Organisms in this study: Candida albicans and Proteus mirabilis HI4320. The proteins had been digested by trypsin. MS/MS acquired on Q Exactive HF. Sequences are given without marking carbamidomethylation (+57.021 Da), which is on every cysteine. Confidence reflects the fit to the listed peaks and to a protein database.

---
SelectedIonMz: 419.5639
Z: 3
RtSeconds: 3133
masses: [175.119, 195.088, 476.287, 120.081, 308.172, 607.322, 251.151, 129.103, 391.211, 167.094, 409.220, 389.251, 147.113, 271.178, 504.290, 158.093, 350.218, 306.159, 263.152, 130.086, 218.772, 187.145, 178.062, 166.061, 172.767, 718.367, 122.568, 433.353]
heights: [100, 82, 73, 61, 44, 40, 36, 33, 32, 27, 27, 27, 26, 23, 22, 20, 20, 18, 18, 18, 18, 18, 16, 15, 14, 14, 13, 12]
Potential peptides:
  GHLTLQMSTLR (confident)
Mods: none
Precursor error: -0.7 ppm
Explained intensity: 60%
Backbone bonds with an ion: 7 of 10
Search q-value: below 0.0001
Species: Proteus mirabilis
Residues whose order the peaks leave open: G1-H2, L5-Q6, T9-L10
Assignments: 175.119 y1 | 389.251 y3 | 476.287 y4 | 607.322 y5 | 195.088 b2 | 308.172 b3 | 409.220 b4 | 158.093 y1-NH3 | 271.178 y2-NH3 | 504.290 b5-H2O | 167.094 a2 | 251.151 internal HL